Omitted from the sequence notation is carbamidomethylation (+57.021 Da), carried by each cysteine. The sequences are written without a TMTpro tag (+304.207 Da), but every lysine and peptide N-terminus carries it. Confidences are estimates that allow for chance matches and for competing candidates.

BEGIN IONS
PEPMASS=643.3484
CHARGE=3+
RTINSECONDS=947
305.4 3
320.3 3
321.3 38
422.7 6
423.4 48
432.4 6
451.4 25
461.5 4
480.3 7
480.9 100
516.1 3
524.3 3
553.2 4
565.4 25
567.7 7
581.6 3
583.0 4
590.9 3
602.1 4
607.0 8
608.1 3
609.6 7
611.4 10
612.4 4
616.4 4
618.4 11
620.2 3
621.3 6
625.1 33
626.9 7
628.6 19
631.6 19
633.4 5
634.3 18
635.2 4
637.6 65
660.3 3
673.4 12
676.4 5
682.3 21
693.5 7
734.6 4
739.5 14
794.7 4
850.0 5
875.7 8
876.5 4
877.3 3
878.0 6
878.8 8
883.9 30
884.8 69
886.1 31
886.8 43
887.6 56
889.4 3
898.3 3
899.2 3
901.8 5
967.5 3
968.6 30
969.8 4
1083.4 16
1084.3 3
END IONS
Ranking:
1. RPATDDSSTQNK (prob. 0.99)
Modified residues: only the fixed ones
Chemical formula: C67[13C]14H136N20[15N]4O29
Mass error: -1.2 ppm
Intensity explained: 44%
Backbone bonds with an ion: 7 of 11
From protein: Cyclin-dependent kinase inhibitor 1B (CDKN1B, P46527)
Organism: Homo sapiens
Neutral mass: 1927.023 Da
Residues the ladder does not order: P2-D5
Labelled peaks: b5^2+ 423.4, y1 451.4, b1 461.5, b6^2+ 480.9, y2 565.4, b3-H2O 611.4, b9^2+ 618.4, precursor-H2O^3+ 637.6, b10-H2O^2+ 673.4, b10^2+ 682.3, y3 693.5, y11^2+ 734.6, b11^2+ 739.5, y4 794.7, y6 968.6, y6 M+1 969.8, y7 1083.4, y7 M+1 1084.3

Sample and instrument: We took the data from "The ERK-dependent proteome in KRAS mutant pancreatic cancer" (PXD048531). This sample is of Homo sapiens origin. Digest: trypsin. Precursors were fragmented using CID; instrument: Orbitrap Fusion Lumos. Expect fragment mass errors of up to 0.5 m/z.